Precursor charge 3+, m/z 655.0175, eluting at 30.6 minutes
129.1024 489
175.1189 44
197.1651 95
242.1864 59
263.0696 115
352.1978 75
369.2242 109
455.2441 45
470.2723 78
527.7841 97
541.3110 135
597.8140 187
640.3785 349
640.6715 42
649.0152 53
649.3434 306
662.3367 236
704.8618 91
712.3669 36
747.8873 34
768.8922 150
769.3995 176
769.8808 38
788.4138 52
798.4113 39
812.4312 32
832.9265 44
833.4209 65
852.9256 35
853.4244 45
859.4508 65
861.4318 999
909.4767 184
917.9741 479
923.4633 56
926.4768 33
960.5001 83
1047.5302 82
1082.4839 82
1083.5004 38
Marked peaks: 175.1189 y1, 369.2242 y3, 470.2723 y4, 541.3110 y5, 640.3785 y6, 812.4312 y8, 909.4767 y9, 455.2441 y9++, 597.8140 y11++, 704.8618 y13++, 768.8922 y14++, 832.9265 y15++, 861.4318 y16++, 917.9741 y17++, 242.1864 b2, 527.7841 b9++, 662.3367 b12++, 352.1978 y3-NH3, 852.9256 y16-NH3++, 649.0152 precursor-H2O+++, 649.3434 precursor-NH3+++, 769.3995 y14++ iso1, 833.4209 y15++ iso1, 853.4244 y16-NH3++ iso1
Proposed peptides:
* KIGQQVDREPGDVATPPR (firm, 99%)
Chemical formula: C83H139N27O28; Calculated monoisotopic mass: 1962.0283 Da; Protein match: Origin recognition complex subunit 6 (ORC6, Q9Y5N6); Order not shown by the fragments: V6-D7, R8-E9, G11-D12

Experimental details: The material is from Homo sapiens. Which fragmentation method? HCD.